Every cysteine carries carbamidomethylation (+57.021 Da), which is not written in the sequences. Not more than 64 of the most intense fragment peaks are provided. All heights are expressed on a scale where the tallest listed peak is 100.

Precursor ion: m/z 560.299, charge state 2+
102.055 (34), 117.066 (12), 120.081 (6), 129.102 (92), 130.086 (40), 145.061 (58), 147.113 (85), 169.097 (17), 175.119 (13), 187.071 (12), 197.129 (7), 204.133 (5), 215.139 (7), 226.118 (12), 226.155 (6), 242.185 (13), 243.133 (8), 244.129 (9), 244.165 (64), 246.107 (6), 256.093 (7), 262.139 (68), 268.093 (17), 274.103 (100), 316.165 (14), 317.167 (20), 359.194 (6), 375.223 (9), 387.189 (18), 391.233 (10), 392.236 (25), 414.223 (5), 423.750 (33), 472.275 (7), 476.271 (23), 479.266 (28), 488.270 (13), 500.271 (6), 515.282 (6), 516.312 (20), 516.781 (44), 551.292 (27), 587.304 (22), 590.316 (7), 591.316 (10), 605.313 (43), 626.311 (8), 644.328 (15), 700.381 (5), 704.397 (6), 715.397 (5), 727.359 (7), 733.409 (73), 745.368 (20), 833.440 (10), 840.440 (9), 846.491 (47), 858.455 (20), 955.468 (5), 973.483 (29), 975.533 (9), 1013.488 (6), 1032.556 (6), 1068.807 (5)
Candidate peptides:
1. SGELKETLDK	99%
Modified residues: none
Share of listed intensity explained: 80%
Bond coverage: 9 of 9
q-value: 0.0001
Protein match: Glutaredoxin domain-containing protein (AXG93_2269s1210, A0A176VIQ7)
Order not fixed by the main ion series: none
Explained peaks: 147.11 (y1), 262.14 (y2), 375.22 (y3), 476.27 (y4), 605.31 (y5), 733.41 (y6), 846.49 (y7), 423.75 (y7²⁺), 975.53 (y8), 488.27 (y8²⁺), 1032.56 (y9), 516.78 (y9²⁺), 145.06 (b2), 274.10 (b3), 387.19 (b4), 515.28 (b5), 644.33 (b6), 745.37 (b7), 858.46 (b8), 973.48 (b9), 129.10 (y1-H2O), 130.09 (y1-NH3), 244.13 (y2-H2O), 587.30 (y5-H2O), 715.40 (y6-H2O), 479.27 (y8-H2O²⁺), 256.09 (b3-H2O), 626.31 (b6-H2O), 727.36 (b7-H2O), 840.44 (b8-H2O), 955.47 (b9-H2O), 117.07 (a2), 246.11 (a3), 359.19 (a4), 551.29 (p-H2O²⁺), 187.07 (internal GE), 197.13 (internal TL-H2O), 215.14 (internal TL), 242.19 (internal LK), 243.13 (internal EL), 472.28 (internal LKET), 500.27 (internal ELKE), 102.06 (Imm-E)

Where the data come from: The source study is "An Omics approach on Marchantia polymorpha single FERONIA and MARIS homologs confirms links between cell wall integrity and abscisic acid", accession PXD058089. Sample origin: Marchantia polymorpha. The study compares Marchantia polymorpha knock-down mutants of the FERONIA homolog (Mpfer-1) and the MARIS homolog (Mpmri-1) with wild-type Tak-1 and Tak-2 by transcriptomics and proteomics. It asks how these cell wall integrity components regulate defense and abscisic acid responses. Sample conditions: run type: fraction series; material: thallus with rhizoids; pooled conditions: Tak-1, Tak-2, Mpfer-1, Mpmri-1; extract: strong cation exchange fractionation; fraction: SCX fraction 7. Proteolytic enzyme: trypsin. Fragmentation was carried out by HCD, with Q Exactive Plus as the instrument.